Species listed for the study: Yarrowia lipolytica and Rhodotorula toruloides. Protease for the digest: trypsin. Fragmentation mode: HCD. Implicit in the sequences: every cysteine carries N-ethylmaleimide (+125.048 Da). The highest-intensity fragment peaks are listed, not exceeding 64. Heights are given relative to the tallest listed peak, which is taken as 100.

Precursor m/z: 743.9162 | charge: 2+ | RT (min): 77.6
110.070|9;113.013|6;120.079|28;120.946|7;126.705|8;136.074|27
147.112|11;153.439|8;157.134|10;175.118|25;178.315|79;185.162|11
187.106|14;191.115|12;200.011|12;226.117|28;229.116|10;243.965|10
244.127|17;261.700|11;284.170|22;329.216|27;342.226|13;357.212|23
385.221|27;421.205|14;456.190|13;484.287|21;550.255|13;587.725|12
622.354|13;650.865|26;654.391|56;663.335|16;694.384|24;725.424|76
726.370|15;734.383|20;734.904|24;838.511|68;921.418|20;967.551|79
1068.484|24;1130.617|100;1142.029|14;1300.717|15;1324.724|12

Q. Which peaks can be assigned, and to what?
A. 1130.617 = y10 | 967.551 = y9 | 725.424 = y7 | 838.511 = y8 | 654.391 = y6 | 226.117 = b3-H2O | 329.216 = a4 | 136.074 = Y immonium | 385.221 = y3 | 650.865 = y12^2 | 734.904 = precursor-H2O^2 | 694.384 = y13^2 | 357.212 = b4 | 284.170 = y2 | 484.287 = y4 | 244.127 = b3 | 1300.717 = y12 | 187.106 = b2 | 421.205 = internal SGLY | 622.354 = y11^2 | 147.112 = y1 | 110.070 = H immonium

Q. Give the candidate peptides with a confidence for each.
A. {"VSGLYELAGIVTHK": "almost certain"}

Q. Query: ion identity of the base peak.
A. The signal at m/z 1130.617 is annotated y10: the last 10 residues (YELAGIVTHK), charge 1+.

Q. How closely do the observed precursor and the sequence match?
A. The m/z calculates to 743.9168, so the error is -0.9 ppm.

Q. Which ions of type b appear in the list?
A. b2, b3 and b4.